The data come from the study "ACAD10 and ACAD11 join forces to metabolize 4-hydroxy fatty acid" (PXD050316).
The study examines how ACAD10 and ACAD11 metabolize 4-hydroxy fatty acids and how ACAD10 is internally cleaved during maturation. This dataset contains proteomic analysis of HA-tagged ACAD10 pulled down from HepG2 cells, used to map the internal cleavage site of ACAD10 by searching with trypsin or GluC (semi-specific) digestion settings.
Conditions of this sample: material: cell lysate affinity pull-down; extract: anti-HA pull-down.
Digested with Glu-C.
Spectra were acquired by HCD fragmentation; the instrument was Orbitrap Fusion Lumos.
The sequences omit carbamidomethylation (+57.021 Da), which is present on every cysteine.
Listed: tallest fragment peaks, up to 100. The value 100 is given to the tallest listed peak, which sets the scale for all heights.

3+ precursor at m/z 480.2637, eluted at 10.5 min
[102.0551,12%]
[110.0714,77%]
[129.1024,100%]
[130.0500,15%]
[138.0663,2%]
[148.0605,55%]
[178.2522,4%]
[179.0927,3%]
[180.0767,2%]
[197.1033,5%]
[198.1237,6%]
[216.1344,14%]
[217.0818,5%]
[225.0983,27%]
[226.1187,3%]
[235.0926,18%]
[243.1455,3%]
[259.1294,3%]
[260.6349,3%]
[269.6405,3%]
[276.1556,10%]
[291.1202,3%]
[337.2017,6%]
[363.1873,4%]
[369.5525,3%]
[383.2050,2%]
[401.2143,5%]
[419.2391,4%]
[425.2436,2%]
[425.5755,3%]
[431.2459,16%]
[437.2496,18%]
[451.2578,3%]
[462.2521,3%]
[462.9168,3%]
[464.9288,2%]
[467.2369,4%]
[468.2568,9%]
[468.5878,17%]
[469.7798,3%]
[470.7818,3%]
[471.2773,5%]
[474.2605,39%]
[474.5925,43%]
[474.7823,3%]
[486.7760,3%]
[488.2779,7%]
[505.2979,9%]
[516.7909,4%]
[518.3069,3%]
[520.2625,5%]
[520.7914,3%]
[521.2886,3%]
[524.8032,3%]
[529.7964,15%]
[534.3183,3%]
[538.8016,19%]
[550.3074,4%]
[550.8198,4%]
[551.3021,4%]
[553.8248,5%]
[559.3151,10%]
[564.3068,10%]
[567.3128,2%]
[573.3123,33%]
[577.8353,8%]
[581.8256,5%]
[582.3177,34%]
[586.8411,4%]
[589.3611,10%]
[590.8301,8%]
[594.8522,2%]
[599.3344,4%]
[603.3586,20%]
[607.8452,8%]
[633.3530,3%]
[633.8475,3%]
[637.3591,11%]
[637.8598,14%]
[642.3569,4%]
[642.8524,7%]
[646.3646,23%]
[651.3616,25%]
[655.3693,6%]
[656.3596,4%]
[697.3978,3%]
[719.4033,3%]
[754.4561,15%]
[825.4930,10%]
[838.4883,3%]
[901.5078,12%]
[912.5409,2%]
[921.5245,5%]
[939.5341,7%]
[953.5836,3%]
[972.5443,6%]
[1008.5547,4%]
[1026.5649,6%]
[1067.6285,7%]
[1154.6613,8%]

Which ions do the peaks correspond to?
{"y1 +E": 148.06, "y2 +K": 276.16, "y3 +S": 363.19, "y8": 901.51, "y8(2+)": 451.26, "y9 +A": 972.54, "y9(2+)": 486.78, "y10(2+) +K": 550.82, "y11(2+) +N": 607.85, "y12(2+) +S": 651.36, "b2 +HS": 225.10, "b4 +NK": 467.24, "b5(2+) +A": 269.64, "b9(2+)": 488.28, "b10(2+) +T": 538.80, "b11(2+) +S": 582.32, "b12(2+) +K": 646.36, "y1-H2O": 130.05, "y2-NH3": 259.13, "y11-NH3(2+)": 599.33, "y12-H2O(2+)": 642.36, "y12-NH3(2+)": 642.85, "b5-H2O": 520.26, "b5-H2O(2+)": 260.63, "b10-H2O(2+)": 529.80, "b11-H2O(2+)": 573.31, "b12-H2O(2+)": 637.36, "a2": 197.10, "prec-H2O(3+)": 474.26, "prec-NH3(3+)": 474.59, "int(SK-H2O)": 198.12, "int(SK)": 216.13, "int(NK)": 243.15, "int(SNKA)": 401.21, "E immonium": 102.06, "H immonium": 110.07, "b12-H2O(2+) 13C": 637.86}

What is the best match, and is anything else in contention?
HSNKAPRALTSKE
Certainty: 99%

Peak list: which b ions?
b2, b4, b5, b9, b10, b11 and b12.

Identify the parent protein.
Nucleolar GTP-binding protein 2 (GNL2, Q13823), residues 669 to 681.

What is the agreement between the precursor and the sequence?
The theoretical m/z is 480.2636, which gives an error of +0.3 ppm.

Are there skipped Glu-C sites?
Missed cleavages: none.